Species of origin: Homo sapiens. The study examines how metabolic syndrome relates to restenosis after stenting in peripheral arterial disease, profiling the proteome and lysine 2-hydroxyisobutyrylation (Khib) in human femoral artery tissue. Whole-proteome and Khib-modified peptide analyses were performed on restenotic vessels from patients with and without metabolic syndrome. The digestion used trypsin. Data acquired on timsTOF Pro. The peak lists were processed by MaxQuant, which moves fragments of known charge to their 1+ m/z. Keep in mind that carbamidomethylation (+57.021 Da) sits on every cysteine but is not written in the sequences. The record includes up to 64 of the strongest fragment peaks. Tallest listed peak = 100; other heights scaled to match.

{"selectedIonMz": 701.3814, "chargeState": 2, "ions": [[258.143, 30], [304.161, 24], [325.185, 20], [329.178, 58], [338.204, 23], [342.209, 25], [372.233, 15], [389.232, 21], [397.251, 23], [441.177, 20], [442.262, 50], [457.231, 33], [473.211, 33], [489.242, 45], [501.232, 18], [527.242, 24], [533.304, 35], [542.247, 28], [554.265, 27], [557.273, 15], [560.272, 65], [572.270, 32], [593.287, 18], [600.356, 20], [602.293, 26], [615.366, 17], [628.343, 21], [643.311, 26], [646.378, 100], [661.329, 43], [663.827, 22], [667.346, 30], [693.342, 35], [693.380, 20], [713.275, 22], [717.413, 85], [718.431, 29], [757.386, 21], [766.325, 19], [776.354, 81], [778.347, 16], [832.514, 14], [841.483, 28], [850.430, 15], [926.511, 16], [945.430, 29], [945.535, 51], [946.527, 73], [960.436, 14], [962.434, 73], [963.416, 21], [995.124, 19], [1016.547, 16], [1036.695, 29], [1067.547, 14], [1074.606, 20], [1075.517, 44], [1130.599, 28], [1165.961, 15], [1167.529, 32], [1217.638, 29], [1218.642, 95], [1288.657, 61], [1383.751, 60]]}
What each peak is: 389.232 y3 | 533.304 y5 | 646.378 y6 | 717.413 y7 | 945.535 y9 | 1016.547 y10 | 1130.599 y12 | 1217.638 y13 | 1288.657 y14 | 329.178 b4 | 572.270 b7 | 926.511 b11 | 258.143 y2-H2O | 554.265 b7-H2O | 667.346 b8-H2O
Potential peptides: {"LASGGADLALGSIEK": "confident"}
Formula: C60H104N16O22 | Intensity explained: 29% | Backbone bonds with an ion: 12 of 14 | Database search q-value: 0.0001 | Protein match: Perilipin-1 (PLIN1, O60240) | Position in protein: 172-186 | Taxon: Homo sapiens